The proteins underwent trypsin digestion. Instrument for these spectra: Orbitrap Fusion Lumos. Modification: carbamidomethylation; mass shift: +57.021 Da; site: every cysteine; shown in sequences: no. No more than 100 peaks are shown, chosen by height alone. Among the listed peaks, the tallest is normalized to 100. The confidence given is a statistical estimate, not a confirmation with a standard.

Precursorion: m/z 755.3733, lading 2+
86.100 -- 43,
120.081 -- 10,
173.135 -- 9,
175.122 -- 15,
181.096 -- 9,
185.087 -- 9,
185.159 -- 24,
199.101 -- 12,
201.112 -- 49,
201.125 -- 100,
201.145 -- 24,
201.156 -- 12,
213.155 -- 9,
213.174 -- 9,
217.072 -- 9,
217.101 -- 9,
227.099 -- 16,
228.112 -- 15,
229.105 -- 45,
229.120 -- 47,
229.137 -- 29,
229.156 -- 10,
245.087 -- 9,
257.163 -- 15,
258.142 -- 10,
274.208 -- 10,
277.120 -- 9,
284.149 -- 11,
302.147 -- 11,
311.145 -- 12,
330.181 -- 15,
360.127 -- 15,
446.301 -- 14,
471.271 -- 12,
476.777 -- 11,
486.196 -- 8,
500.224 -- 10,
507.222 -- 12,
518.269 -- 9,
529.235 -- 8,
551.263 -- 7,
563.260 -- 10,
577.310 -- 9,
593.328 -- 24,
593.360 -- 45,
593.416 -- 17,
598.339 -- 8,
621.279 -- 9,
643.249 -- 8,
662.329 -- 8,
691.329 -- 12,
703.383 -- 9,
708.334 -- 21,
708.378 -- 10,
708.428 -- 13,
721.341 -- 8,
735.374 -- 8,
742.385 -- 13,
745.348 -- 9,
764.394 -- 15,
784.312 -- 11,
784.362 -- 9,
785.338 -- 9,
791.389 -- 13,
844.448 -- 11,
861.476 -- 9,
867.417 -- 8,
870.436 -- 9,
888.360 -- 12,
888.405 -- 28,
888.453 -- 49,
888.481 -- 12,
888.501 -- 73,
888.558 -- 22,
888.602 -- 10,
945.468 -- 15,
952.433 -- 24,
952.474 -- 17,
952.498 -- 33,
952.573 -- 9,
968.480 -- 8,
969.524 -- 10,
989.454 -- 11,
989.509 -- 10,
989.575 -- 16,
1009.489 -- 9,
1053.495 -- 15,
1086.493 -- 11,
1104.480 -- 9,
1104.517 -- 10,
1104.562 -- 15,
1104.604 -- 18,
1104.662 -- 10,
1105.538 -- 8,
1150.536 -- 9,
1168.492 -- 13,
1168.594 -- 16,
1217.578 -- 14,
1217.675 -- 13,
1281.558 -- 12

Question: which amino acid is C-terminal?
Arginine, written R.

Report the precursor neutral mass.
1508.732 Da, found by subtracting 1.00728 from the m/z and multiplying the difference by 2.

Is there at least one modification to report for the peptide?
Yes. On the peptide: oxidation on M7.

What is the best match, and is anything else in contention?
DIIDTPM(+15.99)DFATVR (99%)

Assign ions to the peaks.
| m/z | ion |
|---|---|
| 175.122 | y1 +R |
| 593.328 | y5 |
| 708.378 | y6 +D |
| 952.474 | y8 +PM(+15.99) |
| 1053.495 | y9 +T |
| 1168.492 | y10 +D |
| 229.120 | b2 +DI |
| 257.163 | y2-NH3 |
| 691.329 | y6-NH3 |
| 888.453 | y8-CH4SO |
| 989.509 | y9-CH4SO |
| 518.269 | y9-H2O 2+ |
| 1150.536 | y10-H2O |
| 784.362 | b7-H2O |
| 201.125 | a2 |
| 86.100 | immonium L/I |
| 120.081 | immonium F |

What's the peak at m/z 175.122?
You are looking at y1 at m/z 175.122, which corresponds to the last residue (R), charge 1+.